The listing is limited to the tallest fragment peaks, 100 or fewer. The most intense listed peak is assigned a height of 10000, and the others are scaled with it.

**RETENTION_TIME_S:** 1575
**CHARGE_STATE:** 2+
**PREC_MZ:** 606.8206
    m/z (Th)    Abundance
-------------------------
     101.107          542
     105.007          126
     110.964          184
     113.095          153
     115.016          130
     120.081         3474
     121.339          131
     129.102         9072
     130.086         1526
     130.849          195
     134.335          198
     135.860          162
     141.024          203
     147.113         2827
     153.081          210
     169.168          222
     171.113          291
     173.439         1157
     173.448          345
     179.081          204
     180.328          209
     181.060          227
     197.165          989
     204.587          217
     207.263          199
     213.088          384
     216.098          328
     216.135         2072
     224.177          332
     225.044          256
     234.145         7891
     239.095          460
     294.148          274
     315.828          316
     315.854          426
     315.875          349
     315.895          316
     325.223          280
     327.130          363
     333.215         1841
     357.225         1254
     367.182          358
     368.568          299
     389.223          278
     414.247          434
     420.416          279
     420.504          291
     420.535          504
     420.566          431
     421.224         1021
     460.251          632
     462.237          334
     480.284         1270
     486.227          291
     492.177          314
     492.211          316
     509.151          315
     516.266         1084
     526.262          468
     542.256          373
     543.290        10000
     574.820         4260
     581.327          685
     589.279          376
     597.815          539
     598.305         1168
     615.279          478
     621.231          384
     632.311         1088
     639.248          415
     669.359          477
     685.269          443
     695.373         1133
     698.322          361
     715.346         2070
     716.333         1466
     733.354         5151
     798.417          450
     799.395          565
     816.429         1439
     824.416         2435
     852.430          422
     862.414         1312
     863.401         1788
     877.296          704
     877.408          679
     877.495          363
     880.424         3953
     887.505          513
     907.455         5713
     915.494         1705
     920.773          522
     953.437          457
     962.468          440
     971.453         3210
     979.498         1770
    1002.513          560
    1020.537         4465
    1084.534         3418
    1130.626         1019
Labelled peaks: y1 +K (147.113); y2 +S (234.145); y3 +V (333.215); y4 +F (480.284); y5 +T (581.327); y6 +N (695.373); y7 +E (824.416); y8 +M[+15.9949] (971.453); y8^2 (486.227); y9 +L (1084.534); b3 +KLM[+15.9949] (389.223); b5 +EN (632.311); b6 +T (733.354); b6^2 (367.182); b7 +F (880.424); b8 +V (979.498); y1-18 (129.102); y1-17 (130.086); y2-18 (216.135); y8-64 (907.455); y8-18 (953.437); y9-64 (1020.537); b2-18 (224.177); b3-64 (325.223); b5-17 (615.279); b6-64 (669.359); b6-18 (715.346); b6-17 (716.333); b7-64 (816.429); b7-18 (862.414); b7-17 (863.401); b8-64 (915.494); b8-17 (962.468); a1 (101.107); a7 (852.430); precursor-64^2 (574.820); precursor-18^2 (597.815); precursor-17^2 (598.305); int NT (216.098); int NTFV (462.237); int M[+15.9949]ENT (492.177); int ENTF (492.211); imm. F (120.081)
Match: KLM[+15.9949]ENTFVSK (99%)
Calculated mass: 1211.6220 Da
Mass error: +3.8 ppm
Taxon: Homo sapiens
Order not shown by the fragments: none

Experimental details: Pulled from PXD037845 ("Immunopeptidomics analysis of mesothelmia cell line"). This sample is of Homo sapiens origin. Was there a digestion step? No, the peptides were measured without protease treatment. Run on Orbitrap Fusion.